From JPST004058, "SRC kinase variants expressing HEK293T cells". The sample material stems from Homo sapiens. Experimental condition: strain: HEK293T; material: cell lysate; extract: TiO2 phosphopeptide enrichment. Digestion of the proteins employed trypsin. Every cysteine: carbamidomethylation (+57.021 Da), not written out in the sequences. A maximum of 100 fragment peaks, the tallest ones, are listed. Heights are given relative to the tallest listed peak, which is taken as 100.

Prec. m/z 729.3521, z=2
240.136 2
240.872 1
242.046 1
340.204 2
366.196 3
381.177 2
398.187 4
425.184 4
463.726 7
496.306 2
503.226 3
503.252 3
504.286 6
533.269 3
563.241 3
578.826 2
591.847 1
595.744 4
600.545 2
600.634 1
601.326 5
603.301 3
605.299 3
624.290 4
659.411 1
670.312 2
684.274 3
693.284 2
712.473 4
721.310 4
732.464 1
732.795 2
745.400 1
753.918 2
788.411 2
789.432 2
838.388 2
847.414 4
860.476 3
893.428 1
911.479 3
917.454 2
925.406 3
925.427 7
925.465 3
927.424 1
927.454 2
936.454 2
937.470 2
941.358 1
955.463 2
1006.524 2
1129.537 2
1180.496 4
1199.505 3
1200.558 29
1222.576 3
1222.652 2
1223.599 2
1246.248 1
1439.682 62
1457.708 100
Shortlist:
1. EKPDAESVVY(+79.97)LK - good
Modifications: phosphorylation on Y10
Formula: C62H101N14O24P
Monoisotopic mass: 1456.6851 Da
Mass error: +3.1 ppm
Share of listed intensity explained: 44%
Bonds covered: 4 of 11
Taxon: Homo sapiens
Precursor neutral mass: 1456.690 Da
Marked peaks:
* 1457.708 = precursor+
* 1200.558 = y10+
* 1180.496 = b10-H2O+
* 503.226 = y3+
* 240.136 = b2-H2O+
* 838.388 = b8-H2O+
* 955.463 = b9+
* 670.312 = b6+
* 788.411 = y6+
* 937.470 = b9-H2O+
* 917.454 = y7+